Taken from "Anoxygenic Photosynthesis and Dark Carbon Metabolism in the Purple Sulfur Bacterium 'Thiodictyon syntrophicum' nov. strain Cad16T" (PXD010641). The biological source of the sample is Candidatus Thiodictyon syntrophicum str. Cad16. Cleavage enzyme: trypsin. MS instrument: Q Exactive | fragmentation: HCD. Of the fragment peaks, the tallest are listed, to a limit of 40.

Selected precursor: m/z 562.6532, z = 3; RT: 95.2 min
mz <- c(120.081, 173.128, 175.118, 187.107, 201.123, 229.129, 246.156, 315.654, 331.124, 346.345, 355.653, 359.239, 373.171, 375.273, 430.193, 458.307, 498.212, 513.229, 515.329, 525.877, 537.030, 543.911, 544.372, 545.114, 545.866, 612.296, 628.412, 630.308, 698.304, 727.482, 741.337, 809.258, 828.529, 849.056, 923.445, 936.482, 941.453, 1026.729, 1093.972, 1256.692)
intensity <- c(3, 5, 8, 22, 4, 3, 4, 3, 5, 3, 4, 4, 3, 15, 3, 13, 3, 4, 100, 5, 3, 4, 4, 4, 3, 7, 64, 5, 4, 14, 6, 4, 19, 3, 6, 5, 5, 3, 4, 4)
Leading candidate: VSIGSDAVETVLGVLAR
Confidence: 0.99
Modifications: none; Chemical formula: C73H128N20O25; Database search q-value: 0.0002; Precursor neutral mass: 1684.938 Da
Fragment matches:
- y1 +R, 175.12
- y2 +A, 246.16
- y3 +L, 359.24
- y4 +V, 458.31
- y5 +G, 515.33
- y6 +L, 628.41
- y7 +V, 727.48
- y8 +T, 828.53
- b2 +VS, 187.11
- b7, 630.31
- y2-NH3, 229.13
- b7-H2O, 612.30
- b10-H2O, 941.45
- int SI-CO, 173.13
- int SI, 201.12
- int GSDA, 331.12
- int IGSD, 373.17